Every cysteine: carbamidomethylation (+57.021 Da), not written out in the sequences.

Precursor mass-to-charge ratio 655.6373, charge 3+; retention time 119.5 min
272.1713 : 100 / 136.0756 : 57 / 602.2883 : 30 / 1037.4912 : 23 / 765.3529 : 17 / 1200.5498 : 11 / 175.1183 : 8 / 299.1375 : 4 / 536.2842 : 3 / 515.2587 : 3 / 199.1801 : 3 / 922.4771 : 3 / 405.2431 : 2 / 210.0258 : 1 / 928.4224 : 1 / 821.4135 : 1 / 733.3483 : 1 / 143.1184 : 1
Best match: VADLHGLDTDYYSQDPR
Posterior probability: 0.99
Calculated monoisotopic mass: 1963.8912 Da | Error: -0.6 ppm | Cleavages seen: 9 of 16 | Species: Pseudomonas putida | Residues the ladder does not order: V1-H5, G6-D8, Q14-D15
Ion assignments:
* 175.1183 = y1
* 272.1713 = y2
* 515.2587 = y4
* 602.2883 = y5
* 765.3529 = y6
* 928.4224 = y7
* 536.2842 = b5
* 821.4135 = b8
* 922.4771 = b9
* 1037.4912 = b10
* 1200.5498 = b11
* 143.1184 = a2
* 136.0756 = imm Y

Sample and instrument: The sample material stems from Pseudomonas putida KT2440. Recorded for this sample: strain: PaW85 (KT2440 isogenic); material: whole cells; genotype: truA deletion; medium: M9 glucose + casamino acids; time: mid-log phase. For digestion, trypsin was used. The mass spectrometer used for acquisition was LTQ Orbitrap XL.